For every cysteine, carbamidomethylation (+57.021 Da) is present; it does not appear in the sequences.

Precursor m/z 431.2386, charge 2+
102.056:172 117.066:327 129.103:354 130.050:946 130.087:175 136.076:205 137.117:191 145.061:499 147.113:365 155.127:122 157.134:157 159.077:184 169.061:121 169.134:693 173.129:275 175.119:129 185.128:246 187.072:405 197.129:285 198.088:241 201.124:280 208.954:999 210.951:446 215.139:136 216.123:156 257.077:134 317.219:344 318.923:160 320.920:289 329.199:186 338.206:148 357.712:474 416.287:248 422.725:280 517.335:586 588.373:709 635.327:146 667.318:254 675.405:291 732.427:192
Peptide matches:
1. Q[+0.9840]GSATVGLK [almost certain, 99%]
PTMs: deamidation on Q1; Molecular formula: C36H64N10O14; Calculated monoisotopic mass: 860.4603 Da; Error: +2.7 ppm; Intensity explained: 43%; Cleavages seen: 7 of 8
Peak identities:
* 588.37 = y_6
* 517.34 = y_5
* 357.71 = y_8-H2O^2
* 187.07 = b_2
* 147.11 = y_1
* 129.10 = y_1-H2O
* 317.22 = y_3
* 675.41 = y_7
* 422.73 = precursor-NH3^2
* 416.29 = y_4
* 732.43 = y_8
* 329.20 = y_7-H2O^2
* 159.08 = a_2
* 130.09 = y_1-NH3
* 102.06 = a_1
* 338.21 = y_7^2
* 257.08 = b_3-NH3
* 169.06 = b_2-H2O

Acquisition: The sample material stems from Homo sapiens. The sample: material: cells; strain: 143B.TK- and its rho0 derivative (mixed); method: SILAC labelling, Q Exactive; silac mix: rho0 cells versus parental 143B.TK- cells. For digestion, trypsin was used. The peptide ions were fragmented by HCD.